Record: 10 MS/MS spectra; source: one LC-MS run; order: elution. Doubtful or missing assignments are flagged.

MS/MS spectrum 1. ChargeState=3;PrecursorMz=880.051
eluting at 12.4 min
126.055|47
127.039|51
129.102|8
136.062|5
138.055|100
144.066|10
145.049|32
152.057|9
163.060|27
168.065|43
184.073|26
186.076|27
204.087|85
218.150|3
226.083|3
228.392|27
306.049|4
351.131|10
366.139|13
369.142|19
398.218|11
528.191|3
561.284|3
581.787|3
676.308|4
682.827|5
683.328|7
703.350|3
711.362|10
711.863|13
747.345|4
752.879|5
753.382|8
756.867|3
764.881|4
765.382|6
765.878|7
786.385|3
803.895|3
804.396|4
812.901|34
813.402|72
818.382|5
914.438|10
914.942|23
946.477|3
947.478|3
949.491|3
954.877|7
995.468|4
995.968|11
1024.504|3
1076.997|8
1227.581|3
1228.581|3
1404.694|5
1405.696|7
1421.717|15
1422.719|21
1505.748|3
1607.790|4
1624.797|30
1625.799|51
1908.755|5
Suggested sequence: LFHYDAAKN(HexNAc2Hex5)QSK [good]
Mods: an N-glycan of composition HexNAc2Hex5 on N9
Explained intensity: 51%
Backbone bonds with an ion: 6 of 11
Residues the ladder does not order: L1-H3, N9-K12
Fragment matches:
- 1024.504: y9
- 398.218: b3
- 561.284: b4
- 676.308: b5
- 747.345: b6
- 818.382: b7
- 946.477: b8
- 129.102: y1-H2O
- 138.055: HexNAc fragment
- 144.066: HexNAc fragment
- 168.065: HexNAc-2H2O
- 186.076: HexNAc-H2O
- 204.087: HexNAc
- 366.139: HexHexNAc
- 528.191: Hex2HexNAc
- 711.362: Y0++
- 812.901: Y1++
- 914.438: Y2++
- 995.468: Y3++
- 1421.717: Y0
- 1624.797: Y1
- 711.863: Y0++ M+1
- 1422.719: Y0 M+1
- 1625.799: Y1 M+1

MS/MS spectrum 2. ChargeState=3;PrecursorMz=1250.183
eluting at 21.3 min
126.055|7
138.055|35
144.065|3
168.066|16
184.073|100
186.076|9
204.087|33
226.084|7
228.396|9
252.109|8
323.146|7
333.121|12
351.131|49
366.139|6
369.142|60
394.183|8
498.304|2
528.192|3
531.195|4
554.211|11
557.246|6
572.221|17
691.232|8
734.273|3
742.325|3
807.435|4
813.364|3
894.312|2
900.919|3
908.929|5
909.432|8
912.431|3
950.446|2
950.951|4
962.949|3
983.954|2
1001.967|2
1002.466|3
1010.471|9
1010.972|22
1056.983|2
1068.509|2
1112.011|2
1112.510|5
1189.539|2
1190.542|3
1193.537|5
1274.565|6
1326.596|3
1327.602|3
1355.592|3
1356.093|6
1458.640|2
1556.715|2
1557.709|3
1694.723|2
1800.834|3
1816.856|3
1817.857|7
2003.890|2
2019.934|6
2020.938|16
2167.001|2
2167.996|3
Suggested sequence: GGHAAYGQAVNYHMVNK carrying about 1931 Da of N-glycan of unsettled composition, taking the precursor as the M+1 isotope peak [good]
Fragment matches:
- 252.109: b3
- 323.146: b4
- 394.183: b5
- 557.246: b6
- 742.325: b8
- 813.364: b9
- 912.431: b10
- 1189.539: b12
- 1326.596: b13
- 1556.715: b15
- 138.055: HexNAc fragment
- 144.065: HexNAc fragment
- 168.066: HexNAc-2H2O
- 186.076: HexNAc-H2O
- 204.087: HexNAc
- 366.139: HexHexNAc
- 528.192: Hex2HexNAc
- 908.929: Y0++
- 1010.471: Y1++
- 1112.011: Y2++
- 1816.856: Y0
- 2019.934: Y1
- 909.432: Y0++ M+1
- 1112.510: Y2++ M+1
- 1190.542: b12 M+1
- 1327.602: b13 M+1
- 1557.709: b15 M+1

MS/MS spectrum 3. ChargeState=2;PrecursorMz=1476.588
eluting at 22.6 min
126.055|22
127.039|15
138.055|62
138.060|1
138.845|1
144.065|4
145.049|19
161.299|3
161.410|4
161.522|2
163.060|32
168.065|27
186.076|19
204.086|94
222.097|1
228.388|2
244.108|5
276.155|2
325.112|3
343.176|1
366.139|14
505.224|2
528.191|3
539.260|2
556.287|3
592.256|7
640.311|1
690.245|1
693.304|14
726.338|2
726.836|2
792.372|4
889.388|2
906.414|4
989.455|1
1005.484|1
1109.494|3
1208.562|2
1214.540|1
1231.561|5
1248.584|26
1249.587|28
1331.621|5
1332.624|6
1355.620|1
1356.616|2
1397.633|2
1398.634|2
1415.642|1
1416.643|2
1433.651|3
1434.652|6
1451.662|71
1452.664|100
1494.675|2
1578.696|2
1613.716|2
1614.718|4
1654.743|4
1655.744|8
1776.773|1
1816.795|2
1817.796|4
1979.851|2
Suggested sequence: GWVN(HexNAc2Hex8)VTSNDEK isolated at M+1 [good]
Mods: an N-glycan of composition HexNAc2Hex8 on N4
Explained intensity: 76%
Backbone bonds with an ion: 7 of 10
Residues the ladder does not order: G1-W2, N8-D9, E10-K11
Fragment matches:
- 276.155: y2
- 505.224: y4
- 592.256: y5
- 693.304: y6
- 792.372: y7
- 906.414: y8
- 1005.484: y9
- 244.108: b2
- 343.176: b3
- 556.287: b5
- 889.388: y8-NH3
- 539.260: b5-NH3
- 640.311: b6-NH3
- 138.055: HexNAc fragment
- 144.065: HexNAc fragment
- 168.065: HexNAc-2H2O
- 186.076: HexNAc-H2O
- 204.086: HexNAc
- 366.139: HexHexNAc
- 528.191: Hex2HexNAc
- 726.338: Y1++
- 1248.584: Y0
- 1451.662: Y1
- 1654.743: Y2
- 1816.795: Y3
- 726.836: Y1++ M+1
- 1249.587: Y0 M+1
- 1452.664: Y1 M+1
- 1655.744: Y2 M+1
- 1817.796: Y3 M+1

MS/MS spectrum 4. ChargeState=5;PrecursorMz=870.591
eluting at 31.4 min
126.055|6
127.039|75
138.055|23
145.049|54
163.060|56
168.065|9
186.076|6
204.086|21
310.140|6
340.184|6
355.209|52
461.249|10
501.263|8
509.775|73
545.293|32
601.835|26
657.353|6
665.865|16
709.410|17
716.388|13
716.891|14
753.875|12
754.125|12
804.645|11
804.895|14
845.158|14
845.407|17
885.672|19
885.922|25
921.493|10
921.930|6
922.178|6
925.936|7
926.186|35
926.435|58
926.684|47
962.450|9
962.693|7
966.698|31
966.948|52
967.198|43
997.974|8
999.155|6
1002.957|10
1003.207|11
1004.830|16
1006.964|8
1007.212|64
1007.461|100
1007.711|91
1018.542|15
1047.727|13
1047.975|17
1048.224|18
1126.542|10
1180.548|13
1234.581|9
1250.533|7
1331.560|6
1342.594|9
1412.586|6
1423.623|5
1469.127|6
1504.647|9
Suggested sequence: unknown

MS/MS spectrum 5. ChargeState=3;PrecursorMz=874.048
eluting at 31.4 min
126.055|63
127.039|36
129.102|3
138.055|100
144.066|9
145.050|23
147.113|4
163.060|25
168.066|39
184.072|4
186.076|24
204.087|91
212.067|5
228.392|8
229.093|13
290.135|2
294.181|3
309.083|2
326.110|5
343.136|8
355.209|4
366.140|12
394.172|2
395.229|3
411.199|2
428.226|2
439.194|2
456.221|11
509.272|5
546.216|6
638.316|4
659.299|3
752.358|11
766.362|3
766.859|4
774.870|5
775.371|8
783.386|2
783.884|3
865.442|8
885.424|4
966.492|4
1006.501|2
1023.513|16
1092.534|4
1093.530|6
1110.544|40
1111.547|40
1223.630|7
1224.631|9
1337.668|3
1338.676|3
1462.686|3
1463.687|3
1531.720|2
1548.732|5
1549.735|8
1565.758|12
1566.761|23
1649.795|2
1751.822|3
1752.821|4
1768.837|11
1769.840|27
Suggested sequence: NNN(HexNAc2Hex4)ISGTLNENTFK [good]
Mods: an N-glycan of composition HexNAc2Hex4 on N3
Explained intensity: 67%
Backbone bonds with an ion: 12 of 13
Residues the ladder does not order: none
Fragment matches:
- 147.113: y1
- 294.181: y2
- 395.229: y3
- 509.272: y4
- 638.316: y5
- 752.358: y6
- 865.442: y7
- 966.492: y8
- 1023.513: y9
- 1110.544: y10
- 1223.630: y11
- 1337.668: y12
- 229.093: b2
- 343.136: b3
- 456.221: b4
- 129.102: y1-H2O
- 1092.534: y10-H2O
- 212.067: b2-NH3
- 326.110: b3-NH3
- 439.194: b4-NH3
- 428.226: a4
- 138.055: HexNAc fragment
- 144.066: HexNAc fragment
- 168.066: HexNAc-2H2O
- 186.076: HexNAc-H2O
- 204.087: HexNAc
- 366.140: HexHexNAc
- 783.386: Y0++
- 1565.758: Y0
- 1768.837: Y1
- 783.884: Y0++ M+1
- 1111.547: y10 M+1
- 1224.631: y11 M+1
- 1338.676: y12 M+1
- 1566.761: Y0 M+1

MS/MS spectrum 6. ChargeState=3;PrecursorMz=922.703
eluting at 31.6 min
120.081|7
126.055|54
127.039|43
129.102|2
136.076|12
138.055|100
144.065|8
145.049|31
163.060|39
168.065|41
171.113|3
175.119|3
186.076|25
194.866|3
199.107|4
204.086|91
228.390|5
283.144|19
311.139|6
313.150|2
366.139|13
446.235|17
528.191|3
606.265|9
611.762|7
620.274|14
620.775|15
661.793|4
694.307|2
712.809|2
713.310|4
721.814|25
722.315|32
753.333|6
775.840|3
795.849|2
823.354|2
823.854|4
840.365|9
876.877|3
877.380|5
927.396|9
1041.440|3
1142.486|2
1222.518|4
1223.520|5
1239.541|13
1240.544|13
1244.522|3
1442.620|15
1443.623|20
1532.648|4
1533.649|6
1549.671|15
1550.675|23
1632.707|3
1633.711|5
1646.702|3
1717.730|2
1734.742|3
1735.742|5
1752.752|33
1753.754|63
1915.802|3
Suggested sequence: YFPTN(HexNAc2Hex5)SSFC(cam)PSSR [good]
Mods: an N-glycan of composition HexNAc2Hex5 on N5 and carbamidomethylation on C9
Explained intensity: 65%
Backbone bonds with an ion: 9 of 12
Residues the ladder does not order: Y1-F2, P10-S12
Fragment matches:
- 175.119: y1
- 446.235: y4
- 606.265: y5
- 753.333: y6
- 840.365: y7
- 927.396: y8
- 1041.440: y9
- 1142.486: y10
- 1239.541: y11
- 620.274: y11++
- 311.139: b2
- 1222.518: y11-NH3
- 611.762: y11-NH3++
- 283.144: a2
- 138.055: HexNAc fragment
- 144.065: HexNAc fragment
- 168.065: HexNAc-2H2O
- 186.076: HexNAc-H2O
- 204.086: HexNAc
- 366.139: HexHexNAc
- 528.191: Hex2HexNAc
- 876.877: Y1++
- 1549.671: Y0
- 1752.752: Y1
- 171.113: internal-PT-CO
- 199.107: internal-PT
- 313.150: internal-PTN
- 120.081: imm. F
- 136.076: imm. Y
- 620.775: y11++ M+1
- 877.380: Y1++ M+1
- 1223.520: y11-NH3 M+1
- 1240.544: y11 M+1
- 1550.675: Y0 M+1
- 1753.754: Y1 M+1

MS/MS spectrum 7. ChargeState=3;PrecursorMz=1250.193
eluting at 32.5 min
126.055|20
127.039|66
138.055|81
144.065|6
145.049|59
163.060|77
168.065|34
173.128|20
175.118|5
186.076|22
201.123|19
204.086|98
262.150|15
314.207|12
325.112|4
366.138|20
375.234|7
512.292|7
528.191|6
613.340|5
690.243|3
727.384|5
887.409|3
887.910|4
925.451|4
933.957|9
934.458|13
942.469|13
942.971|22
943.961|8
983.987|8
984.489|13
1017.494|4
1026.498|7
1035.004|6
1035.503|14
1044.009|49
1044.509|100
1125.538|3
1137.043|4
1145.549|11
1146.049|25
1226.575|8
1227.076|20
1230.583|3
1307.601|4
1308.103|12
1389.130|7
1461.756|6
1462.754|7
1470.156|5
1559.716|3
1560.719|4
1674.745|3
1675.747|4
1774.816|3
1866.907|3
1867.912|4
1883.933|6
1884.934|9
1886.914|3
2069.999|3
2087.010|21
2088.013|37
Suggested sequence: TVIVDNNTWNNTHISR, carrying an N-glycan of composition HexNAc2Hex9 (+1864.634 Da) at an undetermined site [good]
Fragment matches:
- 175.118: y1
- 262.150: y2
- 375.234: y3
- 512.292: y4
- 613.340: y5
- 727.384: y6
- 201.123: b2
- 314.207: b3
- 173.128: a2
- 138.055: HexNAc fragment
- 144.065: HexNAc fragment
- 168.065: HexNAc-2H2O
- 186.076: HexNAc-H2O
- 204.086: HexNAc
- 366.138: HexHexNAc
- 528.191: Hex2HexNAc
- 942.469: Y0++
- 1044.009: Y1++
- 1145.549: Y2++
- 1226.575: Y3++
- 1307.601: Y4++
- 1883.933: Y0
- 2087.010: Y1
- 942.971: Y0++ M+1
- 1044.509: Y1++ M+1
- 1146.049: Y2++ M+1
- 1227.076: Y3++ M+1
- 1308.103: Y4++ M+1
- 1884.934: Y0 M+1
- 2088.013: Y1 M+1

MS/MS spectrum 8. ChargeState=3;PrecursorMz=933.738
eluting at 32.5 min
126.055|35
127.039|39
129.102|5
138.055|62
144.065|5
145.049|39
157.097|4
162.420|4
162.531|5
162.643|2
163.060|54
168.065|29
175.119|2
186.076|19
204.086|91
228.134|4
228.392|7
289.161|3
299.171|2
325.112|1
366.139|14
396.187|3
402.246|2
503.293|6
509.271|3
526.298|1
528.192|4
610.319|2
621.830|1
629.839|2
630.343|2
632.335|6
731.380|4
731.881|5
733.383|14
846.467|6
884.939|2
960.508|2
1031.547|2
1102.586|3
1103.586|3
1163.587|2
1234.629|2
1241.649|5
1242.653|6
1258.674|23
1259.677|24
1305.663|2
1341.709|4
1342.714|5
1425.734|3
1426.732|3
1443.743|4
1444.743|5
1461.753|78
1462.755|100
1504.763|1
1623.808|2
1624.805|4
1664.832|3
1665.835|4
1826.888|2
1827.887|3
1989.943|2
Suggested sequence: GVAAN(HexNAc2Hex7)LTETLNR [good]
Mods: an N-glycan of composition HexNAc2Hex7 on N5
Explained intensity: 69%
Backbone bonds with an ion: 10 of 11
Residues the ladder does not order: G1-V2
Fragment matches:
- 175.119: y1
- 289.161: y2
- 402.246: y3
- 503.293: y4
- 632.335: y5
- 733.383: y6
- 846.467: y7
- 960.508: y8
- 1031.547: y9
- 1102.586: y10
- 157.097: b2
- 228.134: b3
- 299.171: b4
- 526.298: b6
- 396.187: b5-NH3
- 509.271: b6-NH3
- 610.319: b7-NH3
- 129.102: a2
- 138.055: HexNAc fragment
- 144.065: HexNAc fragment
- 168.065: HexNAc-2H2O
- 186.076: HexNAc-H2O
- 204.086: HexNAc
- 366.139: HexHexNAc
- 528.192: Hex2HexNAc
- 629.839: Y0++
- 731.380: Y1++
- 1258.674: Y0
- 1461.753: Y1
- 1664.832: Y2
- 1826.888: Y3
- 630.343: Y0++ M+1
- 731.881: Y1++ M+1
- 1103.586: y10 M+1
- 1259.677: Y0 M+1
- 1462.755: Y1 M+1
- 1665.835: Y2 M+1
- 1827.887: Y3 M+1

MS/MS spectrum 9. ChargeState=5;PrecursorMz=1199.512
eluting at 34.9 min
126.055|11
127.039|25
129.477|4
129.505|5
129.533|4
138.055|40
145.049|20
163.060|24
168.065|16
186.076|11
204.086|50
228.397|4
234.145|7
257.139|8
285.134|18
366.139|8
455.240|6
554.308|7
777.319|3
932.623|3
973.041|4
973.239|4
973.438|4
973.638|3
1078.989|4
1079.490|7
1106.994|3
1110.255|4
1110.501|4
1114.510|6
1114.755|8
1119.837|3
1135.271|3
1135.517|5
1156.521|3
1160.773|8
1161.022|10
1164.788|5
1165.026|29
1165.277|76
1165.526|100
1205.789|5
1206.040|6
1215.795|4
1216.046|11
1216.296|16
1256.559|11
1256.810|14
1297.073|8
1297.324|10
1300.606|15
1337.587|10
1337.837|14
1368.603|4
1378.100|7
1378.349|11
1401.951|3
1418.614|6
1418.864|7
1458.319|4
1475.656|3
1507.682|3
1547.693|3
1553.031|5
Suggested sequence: no peptide assigned

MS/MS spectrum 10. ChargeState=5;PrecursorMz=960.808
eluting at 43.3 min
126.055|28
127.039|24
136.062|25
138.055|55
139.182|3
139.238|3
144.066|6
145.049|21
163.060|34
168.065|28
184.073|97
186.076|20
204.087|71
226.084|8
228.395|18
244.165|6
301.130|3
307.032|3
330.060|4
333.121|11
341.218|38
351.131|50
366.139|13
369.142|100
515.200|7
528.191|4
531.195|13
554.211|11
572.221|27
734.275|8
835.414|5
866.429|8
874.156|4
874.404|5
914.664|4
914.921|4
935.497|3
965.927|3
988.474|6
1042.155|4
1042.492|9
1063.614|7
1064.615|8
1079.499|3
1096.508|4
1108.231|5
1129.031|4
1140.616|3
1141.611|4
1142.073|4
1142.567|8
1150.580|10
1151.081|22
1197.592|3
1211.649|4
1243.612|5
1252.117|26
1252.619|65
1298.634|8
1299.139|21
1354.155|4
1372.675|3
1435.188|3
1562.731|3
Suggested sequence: unidentified

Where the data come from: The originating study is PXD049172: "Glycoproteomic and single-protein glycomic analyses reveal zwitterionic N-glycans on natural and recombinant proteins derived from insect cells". The study's record names Spodoptera frugiperda and Trichoplusia ni. Qualitative glycoproteomic survey of the native N-glycoproteome of insect cell lines used for recombinant protein production, looking for non-human glycan features such as phosphorylcholine and glucuronic acid. Whole-cell tryptic digests were enriched for glycopeptides by ion-pairing HILIC, and individual fractions were analysed by LC-MS/MS. These runs are fractions of a single pooled Sf9 sample. Sf9 cells grown 4 days in plain IPL-41 medium, lysed in urea, reduced, alkylated and trypsin-digested; C18-SPE cleanup, then IP-HILIC (TSK-Amide 80) glycopeptide fractionation; data-dependent nanoLC-ESI-MS/MS on an Orbitrap Exploris 480. Digest: trypsin. The measurements were made on Orbitrap Exploris 480.